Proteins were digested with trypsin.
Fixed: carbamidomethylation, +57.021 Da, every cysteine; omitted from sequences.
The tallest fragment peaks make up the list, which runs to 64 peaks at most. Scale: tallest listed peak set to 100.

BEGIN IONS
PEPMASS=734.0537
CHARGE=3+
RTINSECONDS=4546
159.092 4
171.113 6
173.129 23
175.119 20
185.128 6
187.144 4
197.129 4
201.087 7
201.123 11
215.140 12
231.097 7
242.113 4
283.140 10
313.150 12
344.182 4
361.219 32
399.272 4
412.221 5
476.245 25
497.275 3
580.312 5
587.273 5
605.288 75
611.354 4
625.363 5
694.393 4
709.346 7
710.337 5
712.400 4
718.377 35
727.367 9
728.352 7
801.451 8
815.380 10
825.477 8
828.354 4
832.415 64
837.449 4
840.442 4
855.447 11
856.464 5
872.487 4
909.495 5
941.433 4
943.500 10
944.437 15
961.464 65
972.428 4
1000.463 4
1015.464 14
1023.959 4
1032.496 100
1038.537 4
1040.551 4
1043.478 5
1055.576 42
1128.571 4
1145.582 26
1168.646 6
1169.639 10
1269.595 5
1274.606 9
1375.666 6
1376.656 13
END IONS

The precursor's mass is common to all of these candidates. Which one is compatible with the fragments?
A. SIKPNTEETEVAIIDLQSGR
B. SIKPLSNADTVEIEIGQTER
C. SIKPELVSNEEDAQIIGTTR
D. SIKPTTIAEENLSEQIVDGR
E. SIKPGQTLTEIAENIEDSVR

Choice E, SIKPGQTLTEIAENIEDSVR.

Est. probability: 99%
Matched peaks:
a2 173.129
y1 175.119
IA internal 185.128
TL-CO internal 187.144
TL-H2O internal 197.129
AE internal 201.087
b2 201.123
TL internal 215.140
TE internal 231.097
PGQ internal 283.140
LTE internal 344.182
y3 361.219
y4 476.245
PGQTL internal 497.275
y5-H2O 587.273
y5 605.288
b6 611.354
b7-H2O 694.393
b7 712.400
y6 718.377
y7-NH3 815.380
b8 825.477
y7 832.415
b9-NH3 909.495
y8-NH3 944.437
y8 961.464
y9-NH3 1015.464
y9 1032.496
b10-NH3 1038.537
b10 1055.576
y10 1145.582
b11 1168.646
y11 1274.606
y12 1375.666